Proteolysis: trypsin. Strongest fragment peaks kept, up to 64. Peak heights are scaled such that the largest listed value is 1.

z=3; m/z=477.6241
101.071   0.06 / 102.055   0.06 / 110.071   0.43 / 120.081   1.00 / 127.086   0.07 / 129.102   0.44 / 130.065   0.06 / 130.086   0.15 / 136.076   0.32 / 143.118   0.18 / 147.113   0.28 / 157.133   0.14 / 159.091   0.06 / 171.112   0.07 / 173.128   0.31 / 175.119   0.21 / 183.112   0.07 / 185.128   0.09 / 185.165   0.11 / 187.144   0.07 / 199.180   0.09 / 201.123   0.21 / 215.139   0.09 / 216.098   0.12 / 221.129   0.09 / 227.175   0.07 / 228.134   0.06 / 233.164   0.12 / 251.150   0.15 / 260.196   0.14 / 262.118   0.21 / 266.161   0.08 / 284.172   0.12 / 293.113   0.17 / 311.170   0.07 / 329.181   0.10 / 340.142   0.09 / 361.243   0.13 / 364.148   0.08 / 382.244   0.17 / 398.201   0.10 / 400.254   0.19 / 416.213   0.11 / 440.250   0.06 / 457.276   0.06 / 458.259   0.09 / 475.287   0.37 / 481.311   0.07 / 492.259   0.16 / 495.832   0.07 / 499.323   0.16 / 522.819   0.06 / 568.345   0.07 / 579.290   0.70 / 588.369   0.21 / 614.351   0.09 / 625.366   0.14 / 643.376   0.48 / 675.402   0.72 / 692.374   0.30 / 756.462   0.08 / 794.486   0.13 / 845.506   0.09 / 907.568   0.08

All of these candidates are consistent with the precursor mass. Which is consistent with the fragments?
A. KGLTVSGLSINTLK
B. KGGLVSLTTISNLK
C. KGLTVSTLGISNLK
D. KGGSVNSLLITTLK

Answer: A

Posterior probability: 99%
Peak annotations:
* 147.113 = y1 +K
* 260.196 = y2 +L
* 361.243 = y3 +T
* 475.287 = y4 +N
* 588.369 = y5 +I
* 675.402 = y6 +S
* 845.506 = y8 +GL
* 400.254 = b4
* 499.323 = b5 +V
* 643.376 = b7 +SG
* 756.462 = b8 +L
* 129.102 = y1-H2O
* 130.086 = y1-NH3
* 457.276 = y4-H2O
* 458.259 = y4-NH3
* 382.244 = b4-H2O
* 481.311 = b5-H2O
* 568.345 = b6-H2O
* 625.366 = b7-H2O
* 311.170 = int(INT-H2O)
* 329.181 = int(INT)
* 416.213 = int(SINT)